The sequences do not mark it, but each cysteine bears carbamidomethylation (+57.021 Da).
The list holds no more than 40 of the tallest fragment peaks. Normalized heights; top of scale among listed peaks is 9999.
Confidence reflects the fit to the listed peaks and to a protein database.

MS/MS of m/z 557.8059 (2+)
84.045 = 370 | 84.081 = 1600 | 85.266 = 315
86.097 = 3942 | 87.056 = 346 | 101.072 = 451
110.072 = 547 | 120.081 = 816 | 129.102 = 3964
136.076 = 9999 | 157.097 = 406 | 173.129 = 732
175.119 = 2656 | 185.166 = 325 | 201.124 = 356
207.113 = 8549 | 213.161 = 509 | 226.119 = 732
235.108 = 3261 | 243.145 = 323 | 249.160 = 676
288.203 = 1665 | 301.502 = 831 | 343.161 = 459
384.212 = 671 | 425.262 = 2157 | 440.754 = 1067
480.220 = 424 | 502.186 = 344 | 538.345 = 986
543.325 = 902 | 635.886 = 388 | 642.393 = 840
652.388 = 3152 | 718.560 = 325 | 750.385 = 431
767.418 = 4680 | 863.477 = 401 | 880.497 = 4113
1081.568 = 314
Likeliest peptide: AYLDNLHIR
ID confidence: near certain, 99%
Modified residues: none; Calculated mass: 1113.5931 Da; Precursor mass error: +3.7 ppm; Bonds covered: 7 of 8; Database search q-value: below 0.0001
Fragment matches: imm. L/I at 86.10 | imm. N at 87.06 | imm. H at 110.07 | imm. Y at 136.08 | y1 at 175.12 | a2 at 207.11 | b2 at 235.11 | y2 at 288.20 | internal-LDN at 343.16 | y6 2+ at 384.21 | y3 at 425.26 | y7 2+ at 440.75 | internal-DNLH at 480.22 | y4 at 538.35 | y5 at 652.39 | y6-NH3 at 750.39 | y6 at 767.42 | y7-NH3 at 863.48 | y7 at 880.50

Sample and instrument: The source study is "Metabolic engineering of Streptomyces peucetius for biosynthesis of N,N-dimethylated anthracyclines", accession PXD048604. Sample: Streptomyces peucetius subsp. caesius. Protein cleavage by trypsin. MS instrument: Q Exactive HF | fragmentation: HCD.